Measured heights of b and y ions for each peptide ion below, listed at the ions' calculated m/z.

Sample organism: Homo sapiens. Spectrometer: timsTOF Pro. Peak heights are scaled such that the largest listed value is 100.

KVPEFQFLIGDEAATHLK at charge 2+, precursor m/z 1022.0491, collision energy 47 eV
640.378=61 (y6); 729.393=100 (b6); 884.447=73 (y8);
941.469=57 (y9); 1054.553=67 (y10)

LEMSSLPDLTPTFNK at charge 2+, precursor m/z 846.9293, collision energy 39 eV
374.174=60 (b3); 548.238=62 (b5); 606.325=93 (y5);
661.323=78 (b6); 707.372=61 (y6); 820.456=58 (y7);
935.483=87 (y8); 986.486=92 (b9); 1032.536=85 (y9);
1087.534=100 (b10)

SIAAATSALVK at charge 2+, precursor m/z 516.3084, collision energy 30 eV
343.198=100 (b4); 359.265=54 (y3); 515.282=51 (b6);
517.334=47 (y5); 618.382=28 (y6); 689.419=33 (y7);
760.456=39 (y8); 831.493=43 (y9)